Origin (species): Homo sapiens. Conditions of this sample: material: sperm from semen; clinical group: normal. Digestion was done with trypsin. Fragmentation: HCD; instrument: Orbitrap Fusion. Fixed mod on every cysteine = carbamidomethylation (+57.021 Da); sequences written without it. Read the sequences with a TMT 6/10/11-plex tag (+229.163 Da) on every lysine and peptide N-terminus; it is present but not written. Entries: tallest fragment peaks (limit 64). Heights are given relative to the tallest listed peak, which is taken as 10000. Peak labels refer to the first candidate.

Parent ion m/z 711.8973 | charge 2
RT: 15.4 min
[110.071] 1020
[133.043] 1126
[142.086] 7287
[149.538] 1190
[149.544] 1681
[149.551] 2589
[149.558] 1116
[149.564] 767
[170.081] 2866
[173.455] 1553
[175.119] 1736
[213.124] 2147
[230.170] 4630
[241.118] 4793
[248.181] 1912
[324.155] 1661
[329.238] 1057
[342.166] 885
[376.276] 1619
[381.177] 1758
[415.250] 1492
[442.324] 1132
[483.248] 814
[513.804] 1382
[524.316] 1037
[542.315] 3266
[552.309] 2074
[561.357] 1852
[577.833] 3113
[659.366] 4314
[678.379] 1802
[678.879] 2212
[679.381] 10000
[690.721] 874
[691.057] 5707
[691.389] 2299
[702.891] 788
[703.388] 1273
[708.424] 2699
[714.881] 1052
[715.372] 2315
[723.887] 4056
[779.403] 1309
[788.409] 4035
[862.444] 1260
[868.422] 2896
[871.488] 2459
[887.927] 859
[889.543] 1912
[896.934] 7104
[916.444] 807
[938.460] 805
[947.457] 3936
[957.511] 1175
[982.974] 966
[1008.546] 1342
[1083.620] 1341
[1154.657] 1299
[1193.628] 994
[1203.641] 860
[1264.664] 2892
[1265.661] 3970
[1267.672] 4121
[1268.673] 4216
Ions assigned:
376.276: y1 +K
561.357: y3 +GQ
708.424: y4 +F
871.488: y5 +Y
1008.546: y6 +H
415.250: b2 +GQ
552.309: b3 +H
715.372: b4 +Y
862.444: b5 +F
524.316: a3
702.891: precursor-H2O²⁺
703.388: precursor-NH3²⁺
110.071: immonium H
230.170: cleaved tag
Peptide: GQHYFGQK [confident, 99%]
PTMs: only the fixed ones; Formula: C60[13C]8H101N15[15N]2O16; Explained intensity: 17%; Backbone bonds with an ion: 5 of 7; Protein: Semenogelin-2 (SEMG2, Q02383); Neutral mass: 1421.780 Da; Order not fixed by the main ion series: G1-Q2, G6-Q7